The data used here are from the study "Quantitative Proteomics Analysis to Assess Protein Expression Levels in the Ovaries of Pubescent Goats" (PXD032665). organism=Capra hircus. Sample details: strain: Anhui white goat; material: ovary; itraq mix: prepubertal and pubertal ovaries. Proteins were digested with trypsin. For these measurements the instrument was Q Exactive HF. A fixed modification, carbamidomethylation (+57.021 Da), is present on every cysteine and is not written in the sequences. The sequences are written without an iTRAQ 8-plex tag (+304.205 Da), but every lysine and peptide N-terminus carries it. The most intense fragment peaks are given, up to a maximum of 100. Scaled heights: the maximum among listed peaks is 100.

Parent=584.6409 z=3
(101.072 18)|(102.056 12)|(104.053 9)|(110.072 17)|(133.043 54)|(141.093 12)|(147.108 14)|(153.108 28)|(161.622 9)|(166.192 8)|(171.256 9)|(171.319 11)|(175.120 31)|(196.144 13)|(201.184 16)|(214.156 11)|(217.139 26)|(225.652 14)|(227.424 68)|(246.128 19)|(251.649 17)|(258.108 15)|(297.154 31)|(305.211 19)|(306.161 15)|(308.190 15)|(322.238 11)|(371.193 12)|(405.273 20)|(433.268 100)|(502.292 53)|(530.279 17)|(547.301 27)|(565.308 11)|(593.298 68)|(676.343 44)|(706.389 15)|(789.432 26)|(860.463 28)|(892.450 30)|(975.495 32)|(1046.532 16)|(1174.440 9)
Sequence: QCLADALEQLMR
Certainty: almost certain, 99%
Theoretical neutral mass: 1750.9013 Da | Mass error: -0.2 ppm | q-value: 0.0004 | Taxon: Capra hircus | Measured neutral mass: 1750.901 Da | Residues whose order the peaks leave open: Q9-L10
Peak identities: y1 at 175.120; y2 at 306.161; y4 at 547.301; y5 at 676.343; y6 at 789.432; y7 at 860.463; y8 at 975.495; y9 at 1046.532; b1 at 433.268; b2 at 593.298; b3 at 706.389; b5 at 892.450; y4-NH3 at 530.279; a1 at 405.273; a2 at 565.308; internal EQ at 258.108; internal LEQ at 371.193; imm. Q at 101.072; imm. E at 102.056; imm. M at 104.053; imm. C(cam) at 133.043; cleaved tag at 305.211